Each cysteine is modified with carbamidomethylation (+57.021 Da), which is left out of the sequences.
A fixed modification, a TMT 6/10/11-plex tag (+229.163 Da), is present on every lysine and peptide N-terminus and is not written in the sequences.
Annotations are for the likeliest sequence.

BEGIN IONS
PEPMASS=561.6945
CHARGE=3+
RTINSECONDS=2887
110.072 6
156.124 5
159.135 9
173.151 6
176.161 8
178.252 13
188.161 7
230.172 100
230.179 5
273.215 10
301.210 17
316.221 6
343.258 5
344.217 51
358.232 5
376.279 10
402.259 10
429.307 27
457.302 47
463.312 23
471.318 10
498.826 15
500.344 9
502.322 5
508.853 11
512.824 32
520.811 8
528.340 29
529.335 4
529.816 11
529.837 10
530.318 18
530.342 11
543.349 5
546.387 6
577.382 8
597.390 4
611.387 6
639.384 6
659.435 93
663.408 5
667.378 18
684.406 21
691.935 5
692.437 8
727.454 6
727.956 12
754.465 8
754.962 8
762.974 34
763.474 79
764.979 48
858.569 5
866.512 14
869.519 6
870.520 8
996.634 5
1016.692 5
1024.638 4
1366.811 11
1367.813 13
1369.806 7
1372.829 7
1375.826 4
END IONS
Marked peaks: 230.172 -> tag ion, 659.435 -> y4, 512.824 -> b5^2+, 463.312 -> y2, 530.318 -> b3, 667.378 -> b4, 301.210 -> b1, 508.853 -> y5^2+, 402.259 -> b2, 376.279 -> y1, 273.215 -> a1, 500.344 -> y5-NH3^2+, 692.437 -> y8^2+ iso1, 577.382 -> y6^2+, 110.072 -> imm H, 639.384 -> a4, 502.322 -> a3, 691.935 -> y8^2+, 1016.692 -> y5, 1024.638 -> b5
Sequence: ATQHKPVSK [0.99]
Chemical formula: C67[13C]12H134N17[15N]3O19; Mass error: +10.0 ppm; Backbone bonds with an ion: 7 of 8; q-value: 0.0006; Protein match: Acyl-CoA dehydrogenase domain protein (Dhaf_2863, B8FXG7); Protein positions: 306-314; Protein's organism: Desulfitobacterium hafniense; Observed mass: 1682.062 Da

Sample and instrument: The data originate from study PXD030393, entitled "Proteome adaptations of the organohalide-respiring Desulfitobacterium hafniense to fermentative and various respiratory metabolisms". The origin of the sample is Desulfitobacterium hafniense DCB-2. Experimental condition: strain: DCB-2; material: cells; extract: OFF-Gel peptide fraction; fraction: 12. Digested with trypsin. Instrument and fragmentation method: Orbitrap Fusion Lumos, HCD.